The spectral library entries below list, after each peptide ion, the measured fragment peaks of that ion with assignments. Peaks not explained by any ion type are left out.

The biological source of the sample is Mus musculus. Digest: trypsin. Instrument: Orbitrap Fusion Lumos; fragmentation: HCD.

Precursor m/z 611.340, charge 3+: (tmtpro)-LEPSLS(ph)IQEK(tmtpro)
BEGIN PEAKS
167.081   10 int PS-H2O
185.092   8 int PS
305.214   27 intact tag
345.709   24 y3-H2O++
418.298   33 b1
451.320   81 y1
547.341   100 b2
580.362   61 y2
691.395   37 y3-NH3
708.420   40 y3
713.415   19 b4-H2O
731.425   49 b4
844.509   9 b5
913.531   30 b6-H3PO4
1026.613   11 b7-H3PO4
END PEAKS
Probability: 0.99

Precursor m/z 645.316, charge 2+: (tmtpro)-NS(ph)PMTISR
BEGIN PEAKS
175.119   32 y1
262.151   12 y2
305.214   24 intact tag
419.258   13 b1
476.282   11 y4
488.279   57 b2-H3PO4
596.327   100 precursor-H3PO4++
686.365   12 y6-H2O
704.376   92 y6
817.420   10 b5-H3PO4
END PEAKS
Probability: 0.99

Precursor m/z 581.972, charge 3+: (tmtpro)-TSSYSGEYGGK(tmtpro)
BEGIN PEAKS
136.076   91 immonium Y
274.103   7 int SGE
305.214   26 intact tag
406.262   11 b1
451.320   28 y1
493.293   9 b2
508.341   44 y2
562.315   15 b3-H2O
565.362   100 y3
580.326   35 b3
715.393   10 a4
728.425   28 y4
743.388   25 b4
830.420   15 b5
887.441   25 b6
988.488   15 a7
1016.482   44 b7
END PEAKS
Probability: 0.99

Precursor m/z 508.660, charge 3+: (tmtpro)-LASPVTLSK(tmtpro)
BEGIN PEAKS
169.133   28 int PV-CO
187.144   19 int TL-CO
197.128   18 int PV
215.139   5 int TL
280.165   16 int PVT-H2O
298.176   7 int PVT
305.214   12 intact tag
390.303   4 a1
418.298   14 b1
451.319   38 y1
489.335   23 b2
538.351   90 y2
558.356   53 b3-H2O
576.367   100 b3
651.435   17 y3
734.471   4 y4-H2O
744.493   7 a5
752.482   17 y4
772.487   22 b5
855.524   21 b6-H2O
873.535   11 b6
END PEAKS
Probability: 0.99